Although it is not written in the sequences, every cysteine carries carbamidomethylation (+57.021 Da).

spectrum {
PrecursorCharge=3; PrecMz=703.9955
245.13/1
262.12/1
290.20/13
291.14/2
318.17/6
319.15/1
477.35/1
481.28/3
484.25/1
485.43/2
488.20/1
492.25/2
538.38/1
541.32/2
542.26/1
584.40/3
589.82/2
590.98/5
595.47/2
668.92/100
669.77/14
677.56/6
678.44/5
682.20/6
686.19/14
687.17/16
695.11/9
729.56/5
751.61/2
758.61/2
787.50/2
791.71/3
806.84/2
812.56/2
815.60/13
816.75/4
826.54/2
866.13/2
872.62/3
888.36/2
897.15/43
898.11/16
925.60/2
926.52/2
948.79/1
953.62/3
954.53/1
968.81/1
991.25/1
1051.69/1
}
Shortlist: no confident match
Measured neutral mass: 2108.965 Da

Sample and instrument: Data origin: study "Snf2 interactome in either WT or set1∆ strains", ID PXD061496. The biological material was derived from Saccharomyces cerevisiae. The study asks whether the histone H3K4 methyltransferase complex SET1C/COMPASS interacts with and methylates the SWI/SNF remodeler subunit Snf2 in vivo. GFP-tagged Snf2 was affinity-purified with GFP nanobodies from wild-type and set1 deletion yeast strains (three biological replicates each, plus untagged controls), and co-purifying proteins and modifications were identified by LC-MS/MS. Snf2-GFP nanobody pull-downs; proteins stacked in NuPAGE gel, in-gel trypsin digestion. Enzyme: trypsin. Mass spectrometer used: Orbitrap Fusion. Fragment masses are of low resolution, good to about 0.5 m/z.